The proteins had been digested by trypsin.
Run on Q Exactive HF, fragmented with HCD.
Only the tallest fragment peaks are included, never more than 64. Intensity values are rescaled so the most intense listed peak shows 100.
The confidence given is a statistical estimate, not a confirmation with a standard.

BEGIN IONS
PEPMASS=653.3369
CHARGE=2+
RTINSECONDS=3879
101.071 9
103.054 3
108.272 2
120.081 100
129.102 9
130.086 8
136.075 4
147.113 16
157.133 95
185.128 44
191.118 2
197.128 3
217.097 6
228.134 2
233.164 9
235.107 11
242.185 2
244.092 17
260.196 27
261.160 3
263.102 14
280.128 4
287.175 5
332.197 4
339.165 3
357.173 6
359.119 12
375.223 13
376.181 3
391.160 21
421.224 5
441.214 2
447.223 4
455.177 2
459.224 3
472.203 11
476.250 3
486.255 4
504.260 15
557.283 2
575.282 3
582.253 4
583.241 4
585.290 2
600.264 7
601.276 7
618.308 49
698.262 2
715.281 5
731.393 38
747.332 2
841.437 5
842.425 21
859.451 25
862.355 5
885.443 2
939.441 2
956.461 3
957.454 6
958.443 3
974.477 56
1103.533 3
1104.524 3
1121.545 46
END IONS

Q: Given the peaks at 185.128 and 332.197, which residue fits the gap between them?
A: The match is phenylalanine (F): gap 147.069, residue mass 147.068.

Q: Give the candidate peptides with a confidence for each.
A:
1) ALFDQINEDIK, probability 0.99

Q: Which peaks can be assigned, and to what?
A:
101.071: Q immonium
120.081: F immonium
129.102: y1-H2O
130.086: y1-NH3
147.113: y1
157.133: a2
185.128: b2
228.134: IN internal
233.164: LF-CO internal
235.107: FD-CO internal
242.185: y2-H2O
244.092: DQ internal
260.196: y2
261.160: LF internal
263.102: FD internal
332.197: b3
357.173: DQI internal
359.119: NED internal
375.223: y3
391.160: FDQ internal
421.224: y7-H2O 2+
447.223: b4
472.203: INED internal
486.255: y4-H2O
575.282: b5
601.276: y5-NH3
618.308: y5
731.393: y6
841.437: y7-H2O
842.425: y7-NH3
859.451: y7
956.461: y8-H2O
957.454: y8-NH3
974.477: y8
1103.533: y9-H2O
1104.524: y9-NH3
1121.545: y9